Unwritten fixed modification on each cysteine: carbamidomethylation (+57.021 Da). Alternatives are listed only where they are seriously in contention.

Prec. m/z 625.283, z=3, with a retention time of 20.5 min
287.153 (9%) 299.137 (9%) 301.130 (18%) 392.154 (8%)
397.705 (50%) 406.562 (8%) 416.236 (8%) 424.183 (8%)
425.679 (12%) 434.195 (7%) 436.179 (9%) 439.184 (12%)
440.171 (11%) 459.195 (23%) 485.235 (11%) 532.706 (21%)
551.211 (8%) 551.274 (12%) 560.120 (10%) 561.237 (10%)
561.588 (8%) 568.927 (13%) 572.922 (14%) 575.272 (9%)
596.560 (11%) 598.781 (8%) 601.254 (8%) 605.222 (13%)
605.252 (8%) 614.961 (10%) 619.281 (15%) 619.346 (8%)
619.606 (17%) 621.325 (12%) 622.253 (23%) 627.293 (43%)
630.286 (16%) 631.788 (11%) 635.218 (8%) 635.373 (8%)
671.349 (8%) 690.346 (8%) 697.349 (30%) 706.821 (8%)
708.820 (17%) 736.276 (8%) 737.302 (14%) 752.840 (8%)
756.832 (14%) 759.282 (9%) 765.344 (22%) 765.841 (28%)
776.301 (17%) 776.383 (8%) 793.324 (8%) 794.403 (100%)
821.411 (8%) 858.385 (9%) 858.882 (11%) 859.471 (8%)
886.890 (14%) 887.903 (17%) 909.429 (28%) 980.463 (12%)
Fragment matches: {"697.349": "y6", "794.403": "y7 +P", "397.705": "y7++", "909.429": "y8 +D", "980.463": "y9 +A", "765.344": "y14++", "858.385": "y15++ +W", "886.890": "y16++ +G", "459.195": "b4", "793.324": "b7 +YGN", "756.832": "y14-NH3++", "776.301": "b7-NH3", "619.281": "prec-H2O+++", "619.606": "prec-NH3+++", "301.130": "int WN", "436.179": "int YGNT", "485.235": "int PGSDK", "765.841": "y14++ isotope", "858.882": "y15++ isotope"}
Top hit: TGWNYGNTADPGSDKYK
How sure: firm, 99%
Next best: none found
PTMs: none
Cleavages seen: 9 of 16
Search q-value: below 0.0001
Observed mass: 1872.827 Da
Residues the ladder does not order: Y5-N7, G12-K17

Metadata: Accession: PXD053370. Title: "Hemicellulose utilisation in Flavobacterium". Source species: Flavobacterium sp. F52. Sample details: strain: DSM2064 (UW101); material: whole cells; medium: minimal A medium with glucose. Protease: trypsin. Note that the instrument was Orbitrap Fusion.